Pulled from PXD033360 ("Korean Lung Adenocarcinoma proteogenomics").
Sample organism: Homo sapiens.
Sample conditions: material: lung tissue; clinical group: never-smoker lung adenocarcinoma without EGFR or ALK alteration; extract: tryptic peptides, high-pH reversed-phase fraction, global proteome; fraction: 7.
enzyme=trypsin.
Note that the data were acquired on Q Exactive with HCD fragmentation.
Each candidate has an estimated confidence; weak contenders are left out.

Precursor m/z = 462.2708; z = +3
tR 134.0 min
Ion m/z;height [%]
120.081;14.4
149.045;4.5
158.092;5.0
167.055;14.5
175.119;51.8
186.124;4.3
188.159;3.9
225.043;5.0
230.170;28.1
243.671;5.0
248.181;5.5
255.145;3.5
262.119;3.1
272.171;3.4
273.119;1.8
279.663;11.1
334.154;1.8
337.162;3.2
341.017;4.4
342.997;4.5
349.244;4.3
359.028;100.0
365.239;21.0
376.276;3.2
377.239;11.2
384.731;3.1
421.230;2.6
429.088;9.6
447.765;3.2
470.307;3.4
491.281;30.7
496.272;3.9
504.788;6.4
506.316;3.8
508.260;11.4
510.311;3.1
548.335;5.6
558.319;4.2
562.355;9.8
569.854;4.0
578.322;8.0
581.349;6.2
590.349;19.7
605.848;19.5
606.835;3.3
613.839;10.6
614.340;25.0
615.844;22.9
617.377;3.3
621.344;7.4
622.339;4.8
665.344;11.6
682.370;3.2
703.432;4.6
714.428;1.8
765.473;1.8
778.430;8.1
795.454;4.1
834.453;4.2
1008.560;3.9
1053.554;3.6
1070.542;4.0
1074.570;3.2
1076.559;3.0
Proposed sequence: (+229.16)-FNVHLQLER
Confidence: 50%
Lower-ranked matches: (+229.16)-FNVLHQLER, probability 10%
The peaks leave doubt about the order of one residue pair.
Precursor neutral mass: 1383.791 Da
Annotated peaks, taking the likeliest candidate:
Imm-F	120.081
y(1)-NH3	158.092
y(1)	175.119
intact tag	230.170
a(1)	349.244
b(1)	377.239
y(7)^2+	447.765
b(2)	491.281
y(8)-NH3^2+	496.272
y(8)^2+	504.788
a(3)	562.355
b(3)	590.349
b(8)^2+	605.848
y(6)-NH3	778.430
y(6)	795.454
y(8)	1008.560